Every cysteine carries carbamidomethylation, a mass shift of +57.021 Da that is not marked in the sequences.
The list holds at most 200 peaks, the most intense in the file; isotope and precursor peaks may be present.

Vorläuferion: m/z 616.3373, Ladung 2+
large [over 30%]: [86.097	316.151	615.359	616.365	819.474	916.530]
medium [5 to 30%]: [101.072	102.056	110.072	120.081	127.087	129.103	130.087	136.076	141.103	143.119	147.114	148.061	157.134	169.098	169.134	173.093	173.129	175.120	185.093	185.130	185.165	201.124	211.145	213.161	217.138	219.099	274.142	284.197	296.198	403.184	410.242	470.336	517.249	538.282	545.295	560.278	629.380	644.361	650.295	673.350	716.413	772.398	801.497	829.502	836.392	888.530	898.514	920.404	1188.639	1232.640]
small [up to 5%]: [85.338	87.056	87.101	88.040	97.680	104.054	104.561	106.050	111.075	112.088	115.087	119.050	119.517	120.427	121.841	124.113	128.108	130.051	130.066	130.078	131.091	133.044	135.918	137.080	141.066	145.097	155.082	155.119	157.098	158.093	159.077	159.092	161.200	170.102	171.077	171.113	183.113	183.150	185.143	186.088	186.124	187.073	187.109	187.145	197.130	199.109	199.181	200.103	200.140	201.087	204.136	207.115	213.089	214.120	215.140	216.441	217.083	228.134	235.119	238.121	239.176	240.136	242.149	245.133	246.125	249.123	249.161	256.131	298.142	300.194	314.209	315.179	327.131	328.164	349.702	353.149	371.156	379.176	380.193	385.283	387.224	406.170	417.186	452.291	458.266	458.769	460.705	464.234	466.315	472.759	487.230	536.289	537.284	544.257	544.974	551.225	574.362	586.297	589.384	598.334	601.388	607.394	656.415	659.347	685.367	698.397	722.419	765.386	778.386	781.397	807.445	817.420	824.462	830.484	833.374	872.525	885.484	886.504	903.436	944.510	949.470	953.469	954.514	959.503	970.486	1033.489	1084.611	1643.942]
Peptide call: RIPVYSLSPAE [firm, 99%]
Modified residues: none
Calculated monoisotopic mass: 1230.6608 Da
Share of listed intensity explained: 33%
Bond coverage: 7 of 10
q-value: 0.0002
Source protein: DNA-binding protein (HWQ14_15945, A0A7H8UGW8)
Protein's organism: Enterobacter cloacae
Stretches of unproven order: R1-V4
Peaks accounted for: 86.10 [Imm-L/I], 916.53 [b8+], 316.15 [y3+], 136.08 [Imm-Y], 888.53 [a8+], 898.51 [b8-H2O+], 801.50 [a7+], 629.38 [b5+], 716.41 [b6+], 829.50 [b7+], 102.06 [Imm-E], 148.06 [y1+], 403.18 [y4+], 219.10 [y2+], 87.10 [Imm-L/I M+1], 256.13 [internal SPA], 698.40 [b6-H2O+], 298.14 [y3-H2O+], 130.05 [y1-H2O+], 238.12 [internal SPA-H2O], 137.08 [Imm-Y M+1], 112.09 [Imm-R-NH3], 466.32 [b4+], 349.70 [b6-H2O++], 201.09 [y2-H2O+], 1084.61 [b10+], 601.39 [a5+]

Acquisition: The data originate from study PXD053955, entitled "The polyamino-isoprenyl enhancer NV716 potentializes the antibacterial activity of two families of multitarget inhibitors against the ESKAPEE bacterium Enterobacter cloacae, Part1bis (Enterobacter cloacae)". Material from Enterobacter cloacae was analysed. Conditions of this sample: strain: ATCC 23355; material: cell lysate; extract: streptavidin enrichment of click-labelled proteins. Cleaved with trypsin. Data acquired on Q Exactive Plus. Note that fragments of known charge are reported as if singly charged.